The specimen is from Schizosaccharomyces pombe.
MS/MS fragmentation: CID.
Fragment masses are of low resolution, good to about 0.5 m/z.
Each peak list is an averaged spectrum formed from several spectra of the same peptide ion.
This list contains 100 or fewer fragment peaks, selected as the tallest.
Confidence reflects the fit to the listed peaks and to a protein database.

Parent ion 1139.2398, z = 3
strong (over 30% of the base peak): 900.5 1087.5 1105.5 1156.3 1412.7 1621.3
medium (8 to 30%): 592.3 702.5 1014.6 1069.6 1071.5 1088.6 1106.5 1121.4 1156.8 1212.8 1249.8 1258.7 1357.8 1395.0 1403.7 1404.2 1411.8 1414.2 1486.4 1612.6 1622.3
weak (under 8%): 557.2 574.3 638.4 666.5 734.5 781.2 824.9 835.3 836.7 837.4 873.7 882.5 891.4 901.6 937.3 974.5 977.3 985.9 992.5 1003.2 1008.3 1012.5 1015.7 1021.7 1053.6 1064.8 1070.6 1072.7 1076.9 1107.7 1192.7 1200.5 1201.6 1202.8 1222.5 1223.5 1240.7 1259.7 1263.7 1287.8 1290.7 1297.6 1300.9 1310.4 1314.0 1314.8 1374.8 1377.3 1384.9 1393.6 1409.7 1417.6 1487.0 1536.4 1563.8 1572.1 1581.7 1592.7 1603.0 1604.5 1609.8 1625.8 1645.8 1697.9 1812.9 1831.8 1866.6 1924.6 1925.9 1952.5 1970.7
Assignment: SQQTFPTTTLPPSVVADSLASSEGNPTPM(+15.99)LAVR - confident, 99%
Molecular formula: C147H239N39O52S; Calculated monoisotopic mass: 3414.6977 Da; Source protein: Fatty acid synthase subunit beta (fas1, Q9UUG0); Residues the ladder does not order: S1-T4, P6-T8, P11-V15, A16-D17, S18-A20, P26-T27, P28-L30, A31-V32
Peak annotations:
702.5 → y6
900.5 → y8
1014.6 → y9
1071.5 → y10
1200.5 → y11
1287.8 → y12
1374.8 → y13
1645.8 → y16
1831.8 → y18
1156.3 → y23²⁺
1212.8 → y24²⁺
1412.7 → y28²⁺
1486.4 → y29²⁺
592.3 → b5
891.4 → b8
992.5 → b9
1105.5 → b10
1021.7 → b20²⁺
1201.6 → b24²⁺
1258.7 → b25²⁺
1357.8 → b27²⁺
1536.4 → b30²⁺
1621.3 → b32²⁺
882.5 → y8-H2O
1053.6 → y10-H2O
1403.7 → y28-H2O²⁺
574.3 → b5-H2O
974.5 → b9-H2O
1087.5 → b10-H2O
1249.8 → b25-H2O²⁺
1612.6 → b32-H2O²⁺
901.6 → y8 13C
1072.7 → y10 13C
1088.6 → b10-H2O 13C
1106.5 → b10 13C